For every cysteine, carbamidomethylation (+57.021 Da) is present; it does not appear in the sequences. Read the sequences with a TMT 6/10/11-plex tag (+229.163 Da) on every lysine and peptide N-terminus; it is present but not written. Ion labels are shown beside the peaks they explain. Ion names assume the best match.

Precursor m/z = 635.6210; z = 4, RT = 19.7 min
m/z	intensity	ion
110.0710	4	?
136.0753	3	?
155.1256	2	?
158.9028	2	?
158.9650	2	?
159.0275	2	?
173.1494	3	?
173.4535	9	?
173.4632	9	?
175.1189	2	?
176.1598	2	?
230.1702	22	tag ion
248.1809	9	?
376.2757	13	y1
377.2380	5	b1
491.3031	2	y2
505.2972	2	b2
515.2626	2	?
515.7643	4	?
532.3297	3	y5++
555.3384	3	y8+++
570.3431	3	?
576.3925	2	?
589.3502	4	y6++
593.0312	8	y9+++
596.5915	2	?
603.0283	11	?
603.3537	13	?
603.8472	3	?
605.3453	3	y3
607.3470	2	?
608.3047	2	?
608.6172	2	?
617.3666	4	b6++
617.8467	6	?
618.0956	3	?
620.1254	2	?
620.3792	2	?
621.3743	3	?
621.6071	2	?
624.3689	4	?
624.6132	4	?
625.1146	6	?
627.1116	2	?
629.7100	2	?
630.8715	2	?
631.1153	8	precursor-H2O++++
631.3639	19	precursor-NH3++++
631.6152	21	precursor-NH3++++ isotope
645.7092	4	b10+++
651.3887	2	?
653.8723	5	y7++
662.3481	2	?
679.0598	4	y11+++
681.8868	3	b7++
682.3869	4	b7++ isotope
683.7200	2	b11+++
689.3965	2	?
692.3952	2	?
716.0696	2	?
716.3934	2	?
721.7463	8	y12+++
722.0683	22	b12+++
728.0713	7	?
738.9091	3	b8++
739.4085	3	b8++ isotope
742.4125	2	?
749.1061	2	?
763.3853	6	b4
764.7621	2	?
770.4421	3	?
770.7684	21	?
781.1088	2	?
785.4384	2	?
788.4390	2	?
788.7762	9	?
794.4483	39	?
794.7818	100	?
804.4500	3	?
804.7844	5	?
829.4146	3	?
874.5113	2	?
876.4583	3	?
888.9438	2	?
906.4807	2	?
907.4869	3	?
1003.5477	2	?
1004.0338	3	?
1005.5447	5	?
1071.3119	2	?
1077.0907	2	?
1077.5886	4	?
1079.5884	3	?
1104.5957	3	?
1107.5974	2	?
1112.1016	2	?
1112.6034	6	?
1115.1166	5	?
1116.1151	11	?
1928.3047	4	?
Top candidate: FQEEIKENTKNDK, 99%
Chemical formula: C101[13C]16H191N23[15N]4O34
Error: +3.3 ppm
Matched intensity: 31%
Bond coverage: 10 of 12
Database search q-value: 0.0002
Species: Homo sapiens
Measured neutral mass: 2538.455 Da
Order not fixed by the main ion series: T9-K10

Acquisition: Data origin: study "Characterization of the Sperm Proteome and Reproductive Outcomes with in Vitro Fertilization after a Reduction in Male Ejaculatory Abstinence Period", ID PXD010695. Organism(s): Homo sapiens. Recorded for this sample: material: sperm from semen; clinical group: normal. Enzyme: trypsin. Fragmentation: HCD; instrument: Orbitrap Fusion.